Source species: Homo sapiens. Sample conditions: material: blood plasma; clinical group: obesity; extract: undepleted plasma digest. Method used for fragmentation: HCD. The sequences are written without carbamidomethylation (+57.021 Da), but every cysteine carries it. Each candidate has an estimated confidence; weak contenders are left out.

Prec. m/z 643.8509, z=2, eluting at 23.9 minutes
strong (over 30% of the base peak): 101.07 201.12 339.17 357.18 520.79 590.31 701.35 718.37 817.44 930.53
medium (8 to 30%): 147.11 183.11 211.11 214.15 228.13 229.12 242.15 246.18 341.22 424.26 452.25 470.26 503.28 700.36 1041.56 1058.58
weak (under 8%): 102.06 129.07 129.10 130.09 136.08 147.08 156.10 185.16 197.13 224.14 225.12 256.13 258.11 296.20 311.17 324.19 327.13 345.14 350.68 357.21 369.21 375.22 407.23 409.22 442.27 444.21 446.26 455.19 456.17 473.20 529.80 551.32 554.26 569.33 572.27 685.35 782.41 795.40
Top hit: Q[+0.9840]VQLVQSGAEVK
ID confidence: very strong
Modified residues: deamidation on Q1
Monoisotopic mass: 1285.6878 Da
Error: -0.4 ppm
Intensity explained: 87%
Cleavages seen: 10 of 11
Stretches of unproven order: Q1-V2
Explained peaks: 101.07 [Q immonium]; 102.06 [a1]; 129.07 [internal GA]; 129.10 [y1-H2O]; 130.09 [y1-NH3]; 147.11 [y1]; 201.12 [a2]; 211.11 [b2-H2O]; 214.15 [internal QL-CO]; 228.13 [internal VQ]; 229.12 [b2]; 242.15 [internal QL]; 246.18 [y2]; 258.11 [internal GAE]; 339.17 [b3-H2O]; 341.22 [internal VQL]; 345.14 [internal SGAE]; 350.68 [y7-H2O 2+]; 357.18 [b3]; 357.21 [y3-H2O]; 375.22 [y3]; 409.22 [y8 2+]; 442.27 [a4]; 446.26 [y4]; 452.25 [b4-H2O]; 470.26 [b4]; 503.28 [y5]; 520.79 [y10-H2O 2+]; 529.80 [y10 2+]; 551.32 [b5-H2O]; 569.33 [b5]; 590.31 [y6]; 700.36 [y7-H2O]; 701.35 [y7-NH3]; 718.37 [y7]; 817.44 [y8]; 930.53 [y9]; 1041.56 [y10-NH3]; 1058.58 [y10]